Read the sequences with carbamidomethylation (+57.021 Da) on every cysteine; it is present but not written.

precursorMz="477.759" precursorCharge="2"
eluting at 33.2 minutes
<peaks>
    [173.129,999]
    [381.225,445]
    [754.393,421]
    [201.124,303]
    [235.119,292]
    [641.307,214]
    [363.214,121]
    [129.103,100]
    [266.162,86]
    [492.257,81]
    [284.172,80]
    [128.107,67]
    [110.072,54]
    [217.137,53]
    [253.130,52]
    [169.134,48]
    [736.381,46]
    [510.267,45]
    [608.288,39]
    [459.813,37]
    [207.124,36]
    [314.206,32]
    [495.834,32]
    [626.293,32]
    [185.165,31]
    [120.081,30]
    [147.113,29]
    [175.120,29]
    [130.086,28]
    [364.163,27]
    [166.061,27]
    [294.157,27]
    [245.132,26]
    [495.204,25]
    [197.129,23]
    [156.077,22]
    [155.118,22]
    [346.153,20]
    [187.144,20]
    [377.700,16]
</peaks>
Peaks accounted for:
110.072: immonium H
129.103: y1-H2O+
130.086: y1-NH3+
147.113: y1+
173.129: a2+
201.124: b2+
207.124: int(PH-CO)
217.137: int(IM-CO)
235.119: int(PH)
245.132: int(IM)
266.162: y2-H2O+
284.172: y2+
314.206: b3+
346.153: int(EPH-H2O)
363.214: y3-H2O+
364.163: int(EPH)
377.700: y6++
381.225: y3+
492.257: y4-H2O+
495.204: int(MEPH)
510.267: y4+
641.307: y5+
736.381: y6-H2O+
754.393: y6+
Proposed sequence: TVIMEPHK
Posterior probability: 99%
Alternative assignments: none found
Formula: C42H71N11O12S; Intensity explained: 87%; Bond coverage: 6 of 7; Protein match: Transformation/transcription domain-associated protein (TRRAP, Q9Y4A5); Position in protein: 1276-1283; Protein's organism: Homo sapiens

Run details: Organism: Homo sapiens. Fragment ions were generated by HCD.